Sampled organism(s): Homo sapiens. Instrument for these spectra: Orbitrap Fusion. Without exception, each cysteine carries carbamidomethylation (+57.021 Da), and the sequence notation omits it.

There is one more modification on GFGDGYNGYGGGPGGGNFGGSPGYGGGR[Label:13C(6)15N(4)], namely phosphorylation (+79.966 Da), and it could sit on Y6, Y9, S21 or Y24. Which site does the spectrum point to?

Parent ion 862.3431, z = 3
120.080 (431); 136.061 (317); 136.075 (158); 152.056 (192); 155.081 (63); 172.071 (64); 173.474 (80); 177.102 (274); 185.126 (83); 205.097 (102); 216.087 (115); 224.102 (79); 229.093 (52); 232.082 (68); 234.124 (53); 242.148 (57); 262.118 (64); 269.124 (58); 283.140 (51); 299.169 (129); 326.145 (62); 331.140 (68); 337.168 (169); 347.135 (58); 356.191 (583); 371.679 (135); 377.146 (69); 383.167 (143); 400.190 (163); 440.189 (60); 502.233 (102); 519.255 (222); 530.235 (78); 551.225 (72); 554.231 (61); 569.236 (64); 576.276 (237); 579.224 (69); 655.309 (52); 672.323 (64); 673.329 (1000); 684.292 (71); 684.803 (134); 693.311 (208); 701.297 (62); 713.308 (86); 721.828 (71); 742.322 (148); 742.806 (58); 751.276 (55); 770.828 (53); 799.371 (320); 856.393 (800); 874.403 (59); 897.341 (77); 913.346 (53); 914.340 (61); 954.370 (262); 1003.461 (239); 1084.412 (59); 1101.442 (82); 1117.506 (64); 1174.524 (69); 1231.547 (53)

The site of modification is S21; the peptide is GFGDGYNGYGGGPGGGNFGGS[Phospho]PGYGGGR[Label:13C(6)15N(4)]. The ions y5+ at 519.255, y6+ at 576.276 and y7+ at 673.329 fit S21 and not Y24. S21, not Y9, is consistent with y9+ at 897.341, y10+ at 954.370 and y11+ at 1101.442. The observation of y9+ at 897.341, y10+ at 954.370 and y11+ at 1101.442 is consistent with S21 and inconsistent with Y6.

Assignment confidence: very strong, 99%
Fragment annotation: y1+ (185.13), y2+ (242.15), y3+ (299.17), y4+ (356.19), y5+ (519.26), y6+ (576.28), y7+ (673.33), y7++ (337.17), y9+ (897.34), y10+ (954.37), y11+ (1101.44), y11++ (551.23), b2+ (205.10), b3+ (262.12), b4+ (377.15), y5-NH3+ (502.23), y8-H3PO4++ (371.68), y9-H3PO4+ (799.37), y9-H3PO4++ (400.19), y10-H3PO4+ (856.39), y11-H3PO4+ (1003.46), y12-H3PO4+ (1117.51), y13-H3PO4+ (1174.52), y14-H3PO4+ (1231.55), y16-H3PO4++ (693.31), y17-H3PO4++ (721.83), b6-H2O+ (579.22), b8-NH3+ (751.28), b9-H2O+ (913.35), b9-NH3+ (914.34), b12-H2O+ (1084.41), a2+ (177.10), a3+ (234.12), internal-GP (155.08), internal-NG (172.07), internal-GGN (229.09), internal-GGGP (269.12), internal-PGGGN (383.17), internal-PGGGNF (530.24), F immonium (120.08), Y immonium (136.08)